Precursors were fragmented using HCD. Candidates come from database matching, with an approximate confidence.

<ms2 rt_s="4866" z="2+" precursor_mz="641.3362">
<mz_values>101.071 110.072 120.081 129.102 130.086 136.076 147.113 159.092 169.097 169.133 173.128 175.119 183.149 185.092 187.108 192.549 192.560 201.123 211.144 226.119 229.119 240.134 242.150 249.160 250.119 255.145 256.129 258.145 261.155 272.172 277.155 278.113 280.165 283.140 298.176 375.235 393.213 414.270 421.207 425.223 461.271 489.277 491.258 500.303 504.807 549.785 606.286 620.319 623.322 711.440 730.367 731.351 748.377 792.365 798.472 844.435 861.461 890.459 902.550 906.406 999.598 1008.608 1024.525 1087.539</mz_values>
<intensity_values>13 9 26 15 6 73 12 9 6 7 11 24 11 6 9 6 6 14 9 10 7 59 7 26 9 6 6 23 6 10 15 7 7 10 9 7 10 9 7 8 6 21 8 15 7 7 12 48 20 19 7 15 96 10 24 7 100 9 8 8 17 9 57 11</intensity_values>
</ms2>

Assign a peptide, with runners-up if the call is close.
* [Carbamyl]-TLYLQMNSLR - 0.99

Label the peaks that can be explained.
101.071  imm Q
136.076  imm Y
173.128  int(SL-CO)
175.119  y1
201.123  int(SL)
240.134  b2-H2O
242.150  int(LQ)
249.160  int(LY-CO)
258.145  b2
277.155  int(LY)
375.235  y3
393.213  a3
421.207  b3
489.277  y4
620.319  y5
730.367  y6-H2O
731.351  y6-NH3
748.377  y6
844.435  y7-NH3
861.461  y7
1024.525  y8

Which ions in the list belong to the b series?
b2 and b3.

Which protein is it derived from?
Immunoglobulin heavy variable 3-30-5 (IGHV3-30-5, P0DP03), residues 97 to 106 (not unique: other genes encoding it, 7).